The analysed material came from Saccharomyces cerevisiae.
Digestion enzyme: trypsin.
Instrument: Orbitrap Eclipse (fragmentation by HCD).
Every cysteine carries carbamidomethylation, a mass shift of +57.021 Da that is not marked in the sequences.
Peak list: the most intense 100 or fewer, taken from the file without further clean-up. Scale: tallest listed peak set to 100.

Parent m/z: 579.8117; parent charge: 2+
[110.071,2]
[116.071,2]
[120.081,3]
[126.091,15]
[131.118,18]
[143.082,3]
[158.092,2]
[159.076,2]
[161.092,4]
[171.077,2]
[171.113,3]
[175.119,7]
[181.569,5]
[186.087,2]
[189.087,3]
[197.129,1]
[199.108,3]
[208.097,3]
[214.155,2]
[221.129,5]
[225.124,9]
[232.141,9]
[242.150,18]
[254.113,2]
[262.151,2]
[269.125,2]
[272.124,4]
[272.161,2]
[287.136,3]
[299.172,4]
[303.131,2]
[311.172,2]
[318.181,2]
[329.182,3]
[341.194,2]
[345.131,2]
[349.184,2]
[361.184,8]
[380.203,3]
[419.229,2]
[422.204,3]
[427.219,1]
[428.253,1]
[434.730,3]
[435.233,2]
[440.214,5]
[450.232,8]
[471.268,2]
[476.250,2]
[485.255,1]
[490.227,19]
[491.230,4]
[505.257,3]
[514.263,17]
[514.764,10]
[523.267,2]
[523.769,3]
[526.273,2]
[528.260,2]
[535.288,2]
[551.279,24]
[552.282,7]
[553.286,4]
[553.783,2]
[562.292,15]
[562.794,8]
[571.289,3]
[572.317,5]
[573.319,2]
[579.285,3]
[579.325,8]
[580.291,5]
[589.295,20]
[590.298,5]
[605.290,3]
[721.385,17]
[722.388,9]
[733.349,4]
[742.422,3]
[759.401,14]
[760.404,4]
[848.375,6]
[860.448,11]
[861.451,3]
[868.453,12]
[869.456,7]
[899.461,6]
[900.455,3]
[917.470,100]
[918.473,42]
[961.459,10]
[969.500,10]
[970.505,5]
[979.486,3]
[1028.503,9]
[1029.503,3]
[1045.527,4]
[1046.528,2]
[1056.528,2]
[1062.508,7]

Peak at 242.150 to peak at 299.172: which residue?
Observed 57.022, residue mass 57.021, matched to glycine (G).

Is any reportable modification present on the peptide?
Yes. Modification(s): acetylation on K5.

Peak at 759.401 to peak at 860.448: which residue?
Here the gap is 101.047, a match for threonine (T) with its residue mass of 101.048.

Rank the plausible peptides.
#1 LQGTK[+42.0106]VEEGR (confident, 99%)

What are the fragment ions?
175.119 y1, 232.141 y2, 361.184 y3, 490.227 y4, 589.295 y5, 759.401 y6, 380.203 y6++, 860.448 y7, 917.470 y8, 1045.527 y9, 523.267 y9++, 242.150 b2, 299.172 b3, 158.092 y1-NH3, 899.461 y8-H2O, 450.232 y8-H2O++, 1028.503 y9-NH3, 514.263 y9-H2O++, 225.124 b2-NH3, 214.155 a2, 159.076 internal GT, 186.087 internal QG, 269.125 internal QGT-H2O, 272.161 internal TK[+42.0106], 287.136 internal QGT, 311.172 internal GTK[+42.0106]-H2O, 329.182 internal GTK[+42.0106], 428.253 internal GTK[+42.0106]V, 126.091 immonium K(ac)-NH3, 491.230 y4 isotope, 514.764 y9-H2O++ isotope, 523.769 y9++ isotope, 590.298 y5 isotope, 760.404 y6 isotope, 861.451 y7 isotope, 918.473 y8 isotope, 1029.503 y9-NH3 isotope, 1046.528 y9 isotope

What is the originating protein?
Succinate--CoA ligase [ADP-forming] subunit beta, mitochondrial (LSC2, P53312), residues 389 to 398.

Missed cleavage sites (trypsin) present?
Zero.

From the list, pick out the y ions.
y1, y2, y3, y4, y5, y6, y7, y8 and y9.